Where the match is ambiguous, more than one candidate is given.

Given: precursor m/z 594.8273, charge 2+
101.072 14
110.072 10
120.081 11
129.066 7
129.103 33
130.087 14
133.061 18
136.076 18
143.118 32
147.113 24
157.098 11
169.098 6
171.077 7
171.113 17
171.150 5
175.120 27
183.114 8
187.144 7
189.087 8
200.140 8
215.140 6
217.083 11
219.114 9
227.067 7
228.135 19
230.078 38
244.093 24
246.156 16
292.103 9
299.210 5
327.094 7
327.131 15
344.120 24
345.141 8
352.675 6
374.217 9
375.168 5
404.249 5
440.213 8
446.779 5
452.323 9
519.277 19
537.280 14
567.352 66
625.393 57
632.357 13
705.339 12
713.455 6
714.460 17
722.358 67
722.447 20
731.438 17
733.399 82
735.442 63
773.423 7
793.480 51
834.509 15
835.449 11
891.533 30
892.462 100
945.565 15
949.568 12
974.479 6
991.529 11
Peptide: DQTIVIN[Deamidated]GLSK [fairly confident]
Molecular formula: C51H89N13O19; Calculated mass: 1187.6398 Da; Error: +0.2 ppm; Cleavages seen: 7 of 10; From protein: Probable N-acetyl-LL-diaminopimelate aminotransferase (dapX, P16524); Location: 221-231; Order not shown by the fragments: D1-Q2, G8-S10
Peak labels:
129.103,y1-H2O+
147.113,y1+
244.093,b2+
519.277,y5+
731.438,y7+
327.131,b3-H2O+
945.565,y9+
101.072,immonium Q
130.087,y1-NH3+
632.357,y6+
440.213,b4-H2O+
345.141,b3+
227.067,b2-NH3+
404.249,y4+

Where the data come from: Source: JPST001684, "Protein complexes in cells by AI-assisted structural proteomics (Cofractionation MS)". Organism(s): Bacillus subtilis subsp. subtilis str. 168. Sample details: strain: 168. Digestion protease: trypsin. Measured on Q Exactive.